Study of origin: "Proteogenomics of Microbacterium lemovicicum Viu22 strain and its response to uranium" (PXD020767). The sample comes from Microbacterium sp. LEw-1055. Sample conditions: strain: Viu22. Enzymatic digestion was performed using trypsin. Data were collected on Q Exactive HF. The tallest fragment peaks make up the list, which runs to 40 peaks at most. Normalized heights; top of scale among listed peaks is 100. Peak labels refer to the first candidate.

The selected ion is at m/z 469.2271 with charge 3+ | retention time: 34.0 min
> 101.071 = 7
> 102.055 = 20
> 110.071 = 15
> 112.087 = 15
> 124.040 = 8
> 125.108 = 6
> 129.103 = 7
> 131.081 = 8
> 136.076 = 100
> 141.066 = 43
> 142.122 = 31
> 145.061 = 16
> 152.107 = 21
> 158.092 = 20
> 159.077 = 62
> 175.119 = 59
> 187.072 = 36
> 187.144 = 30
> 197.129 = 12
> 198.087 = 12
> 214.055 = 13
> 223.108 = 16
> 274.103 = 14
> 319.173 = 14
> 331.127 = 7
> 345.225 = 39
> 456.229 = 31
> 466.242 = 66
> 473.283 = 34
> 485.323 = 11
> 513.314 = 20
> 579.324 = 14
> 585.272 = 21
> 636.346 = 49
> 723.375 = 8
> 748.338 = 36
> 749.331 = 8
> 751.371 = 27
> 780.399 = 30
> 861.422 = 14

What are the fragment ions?
175.119  y1
319.173  y3
456.229  y4
585.272  y5
748.338  y6
861.422  y7
158.092  y1-NH3
197.129  b2-H2O
187.144  a2
274.103  internal SAD
331.127  internal GSAD
102.055  imm. E
110.071  imm. H
112.087  imm. R-NH3
136.076  imm. Y

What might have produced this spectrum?
LTGSADLYEHSGR (fairly confident) or ITGSADLYEHSGR (doubtful)
The I/L forms fit the peaks equally well.
Likely interfering peptide: RKVEIGSYQGIR (3+, m/z 469.27): y3 345.225, y4 473.283, b4 513.314, y5 636.346, y6 723.375, y7 780.399